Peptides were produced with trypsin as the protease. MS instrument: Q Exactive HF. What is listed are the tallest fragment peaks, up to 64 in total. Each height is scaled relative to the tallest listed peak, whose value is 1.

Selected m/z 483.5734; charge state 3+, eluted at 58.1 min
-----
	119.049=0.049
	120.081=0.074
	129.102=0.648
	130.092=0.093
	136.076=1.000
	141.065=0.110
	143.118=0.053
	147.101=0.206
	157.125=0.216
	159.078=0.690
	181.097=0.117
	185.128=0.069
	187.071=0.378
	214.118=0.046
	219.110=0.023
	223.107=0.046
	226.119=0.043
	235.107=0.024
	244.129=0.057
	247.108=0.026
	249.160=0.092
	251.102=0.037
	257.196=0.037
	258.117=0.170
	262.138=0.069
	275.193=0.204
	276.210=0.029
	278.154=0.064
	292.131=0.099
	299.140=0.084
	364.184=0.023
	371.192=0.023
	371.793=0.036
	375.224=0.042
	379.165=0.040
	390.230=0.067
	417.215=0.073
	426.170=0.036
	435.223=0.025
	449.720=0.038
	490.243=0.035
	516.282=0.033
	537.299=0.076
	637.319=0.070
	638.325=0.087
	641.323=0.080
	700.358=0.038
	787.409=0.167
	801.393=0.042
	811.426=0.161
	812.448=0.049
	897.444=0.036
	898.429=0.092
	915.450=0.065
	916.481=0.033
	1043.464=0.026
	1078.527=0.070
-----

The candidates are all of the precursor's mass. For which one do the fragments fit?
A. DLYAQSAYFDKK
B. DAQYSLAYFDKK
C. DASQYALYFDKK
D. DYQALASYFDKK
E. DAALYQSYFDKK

Choice E, DAALYQSYFDKK.

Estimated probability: 98%
Assigned peaks: 390.230 y3 +DKK, 537.299 y4 +F, 700.358 y5 +Y, 787.409 y6 +S, 915.450 y7 +Q, 1078.527 y8 +Y, 187.071 b2 +DA, 371.192 b4 +AL, 129.102 y1-H2O, 257.196 y2-H2O, 897.444 y7-H2O, 898.429 y7-NH3, 449.720 y7-NH3(2+), 159.078 a2, 185.128 internal AL, 223.107 internal SY-CO, 244.129 internal DK, 251.102 internal SY, 120.081 immonium F, 136.076 immonium Y